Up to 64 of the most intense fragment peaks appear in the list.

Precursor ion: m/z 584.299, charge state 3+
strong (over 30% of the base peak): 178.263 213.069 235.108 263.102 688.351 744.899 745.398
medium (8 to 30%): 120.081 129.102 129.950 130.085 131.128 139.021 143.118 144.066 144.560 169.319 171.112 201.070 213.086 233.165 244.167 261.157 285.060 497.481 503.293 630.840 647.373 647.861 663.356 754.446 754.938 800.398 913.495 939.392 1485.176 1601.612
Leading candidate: DFIDSFLIHMQKEK (0.90)
Modified residues: none | Elemental formula: C80H123N19O23S | Theoretical neutral mass: 1749.8760 Da | Share of listed intensity explained: 45% | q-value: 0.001 | Protein's organism: Mus musculus | Precursor neutral mass: 1749.875 Da | Order not fixed by the main ion series: D1-F2, S5-L7, M10-K14
Fragment assignments: 663.356 = y5 | 800.398 = y6 | 913.495 = y7 | 630.840 = y10^2 | 688.351 = y11^2 | 744.899 = y12^2 | 263.102 = b2 | 129.102 = y1-18 | 130.085 = y1-17 | 235.108 = a2 | 120.081 = immonium F | 745.398 = y12^2 isotope

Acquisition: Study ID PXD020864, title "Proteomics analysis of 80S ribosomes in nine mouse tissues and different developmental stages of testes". This sample is of Mus musculus origin. Experimental condition: material: liver; time: adult; extract: 80S ribosome (monosome) proteins. The digesting enzyme was trypsin. Instrument and fragmentation method: Orbitrap Fusion Lumos, HCD.